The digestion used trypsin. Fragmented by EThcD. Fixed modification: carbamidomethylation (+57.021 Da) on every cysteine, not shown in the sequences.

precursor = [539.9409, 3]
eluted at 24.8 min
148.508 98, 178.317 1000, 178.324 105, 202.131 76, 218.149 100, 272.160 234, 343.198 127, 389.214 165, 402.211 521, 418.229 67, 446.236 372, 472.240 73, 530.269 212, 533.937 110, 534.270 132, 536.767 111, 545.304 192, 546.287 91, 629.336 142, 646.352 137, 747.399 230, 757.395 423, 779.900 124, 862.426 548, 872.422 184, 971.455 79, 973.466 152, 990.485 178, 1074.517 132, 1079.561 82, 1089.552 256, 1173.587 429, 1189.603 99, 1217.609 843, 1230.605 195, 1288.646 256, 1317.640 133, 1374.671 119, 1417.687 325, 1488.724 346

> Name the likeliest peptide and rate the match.
QVGSGVTTDQVQAEAK (99%)

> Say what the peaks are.
202.131 -> z(2); 218.149 -> y(2); 389.214 -> c(4); 402.211 -> z(4); 418.229 -> y(4); 446.236 -> c(5); 530.269 -> z(5); 533.937 -> precursor-H2O^3; 534.270 -> precursor-NH3^3; 536.767 -> y(10)-H2O^2; 545.304 -> c(6); 546.287 -> y(5); 646.352 -> c(7); 747.399 -> c(8); 757.395 -> z(7); 862.426 -> c(9); 872.422 -> z(8); 973.466 -> b(10); 990.485 -> c(10); 1074.517 -> z(10); 1089.552 -> c(11); 1173.587 -> z(11); 1189.603 -> y(11); 1217.609 -> c(12); 1230.605 -> z(12); 1288.646 -> c(13); 1317.640 -> z(13); 1374.671 -> z(14); 1417.687 -> c(14); 1488.724 -> c(15)